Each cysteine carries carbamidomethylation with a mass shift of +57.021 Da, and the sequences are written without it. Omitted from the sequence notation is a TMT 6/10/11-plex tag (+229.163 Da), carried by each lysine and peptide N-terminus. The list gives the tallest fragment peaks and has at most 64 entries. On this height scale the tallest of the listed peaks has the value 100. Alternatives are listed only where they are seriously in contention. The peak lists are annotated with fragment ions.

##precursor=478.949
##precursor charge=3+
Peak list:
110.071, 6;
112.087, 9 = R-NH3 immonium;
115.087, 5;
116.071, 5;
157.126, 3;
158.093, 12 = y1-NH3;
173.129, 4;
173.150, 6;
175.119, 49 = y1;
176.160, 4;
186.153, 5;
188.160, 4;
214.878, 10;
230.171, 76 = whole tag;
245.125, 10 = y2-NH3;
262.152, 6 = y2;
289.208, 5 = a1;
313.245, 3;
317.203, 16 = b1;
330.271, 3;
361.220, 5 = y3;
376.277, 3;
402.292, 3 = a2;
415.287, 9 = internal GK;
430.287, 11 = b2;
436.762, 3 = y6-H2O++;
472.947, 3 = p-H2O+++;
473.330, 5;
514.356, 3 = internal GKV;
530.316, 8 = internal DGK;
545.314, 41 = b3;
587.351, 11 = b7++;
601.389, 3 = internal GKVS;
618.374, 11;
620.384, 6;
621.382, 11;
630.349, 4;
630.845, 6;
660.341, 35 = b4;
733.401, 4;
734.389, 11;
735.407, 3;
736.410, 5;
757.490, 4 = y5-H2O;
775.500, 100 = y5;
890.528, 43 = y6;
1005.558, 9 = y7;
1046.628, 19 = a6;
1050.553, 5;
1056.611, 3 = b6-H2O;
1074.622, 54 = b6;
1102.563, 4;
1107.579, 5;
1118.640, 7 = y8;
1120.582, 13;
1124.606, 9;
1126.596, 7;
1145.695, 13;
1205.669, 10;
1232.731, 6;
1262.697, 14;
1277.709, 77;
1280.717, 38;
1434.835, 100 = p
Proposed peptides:
  SLDDGKVSR (confidence 99%)
PTMs: only the fixed ones
Molecular formula: C55[13C]8H109N15[15N]2O20
Theoretical neutral mass: 1433.8244 Da
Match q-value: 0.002
Protein match: SEC23-interacting protein (SEC23IP, Q9Y6Y8)
Taxon: Homo sapiens
Precursor neutral mass: 1433.825 Da

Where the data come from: Sample source (organism): Homo sapiens. The sample: strain: iPSC line with NKX2-1 GFP and SFTPC tdTomato reporters; material: iPSC-derived alveolar epithelial type 2 cells; genotype: doxycycline-inducible KRAS G12D in AAVS1; extract: whole proteome; tmt mix: doxycycline vs vehicle. Protein digestion was performed with trypsin. Instrument for these spectra: Q Exactive HF-X. Where isotope peaks gave a fragment's charge, it was converted to its singly charged m/z.